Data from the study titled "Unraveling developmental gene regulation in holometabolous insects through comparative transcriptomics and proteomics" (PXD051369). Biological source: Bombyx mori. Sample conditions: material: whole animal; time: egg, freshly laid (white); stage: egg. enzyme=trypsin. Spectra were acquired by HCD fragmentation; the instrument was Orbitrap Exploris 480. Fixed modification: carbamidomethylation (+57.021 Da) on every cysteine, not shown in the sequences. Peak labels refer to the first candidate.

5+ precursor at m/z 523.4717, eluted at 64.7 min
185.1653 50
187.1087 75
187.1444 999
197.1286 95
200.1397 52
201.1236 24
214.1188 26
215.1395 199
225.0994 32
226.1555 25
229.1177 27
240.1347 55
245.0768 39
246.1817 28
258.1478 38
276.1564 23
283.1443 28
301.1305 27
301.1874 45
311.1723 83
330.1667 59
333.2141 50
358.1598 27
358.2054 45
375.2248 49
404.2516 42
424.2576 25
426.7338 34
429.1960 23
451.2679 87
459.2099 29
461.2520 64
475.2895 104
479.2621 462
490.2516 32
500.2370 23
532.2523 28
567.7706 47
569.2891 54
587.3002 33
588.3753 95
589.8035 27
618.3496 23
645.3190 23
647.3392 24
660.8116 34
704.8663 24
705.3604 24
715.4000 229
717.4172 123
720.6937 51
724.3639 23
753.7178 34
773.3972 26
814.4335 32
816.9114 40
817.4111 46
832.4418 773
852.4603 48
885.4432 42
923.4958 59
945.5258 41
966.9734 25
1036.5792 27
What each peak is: 187.11 is b2, 240.13 is b3-H2O, 258.15 is b3, 276.16 is y2, 358.21 is y6^2+, 375.22 is y3, 426.73 is y7^2+, 490.25 is y4, 618.35 is y5, 704.87 is y12^2+, 715.40 is y6, 720.69 is y18^3+, 753.72 is y19^3+, 773.40 is y13^2+, 816.91 is y14^2+, 817.41 is y14^2+ iso1, 852.46 is y7, 885.44 is y15^2+, 923.50 is y8, 966.97 is y16^2+, 1036.58 is y9
Peptide candidates: {"VSAPVNLYHSHDAWLAHPKDVEK": 0.99}
Mods: none
Molecular formula: C119H177N33O34
Theoretical neutral mass: 2612.3136 Da
Mass error: +3.3 ppm
Share of listed intensity explained: 20%
Bond coverage: 17 of 22
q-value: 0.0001
Protein: Egg-specific protein (693022, Q17219)
Location: 490-512
Protein's organism: Bombyx mori
Neutral mass: 2612.322 Da
Order not fixed by the main ion series: V1-S2, N6-L7, D12-W14, E22-K23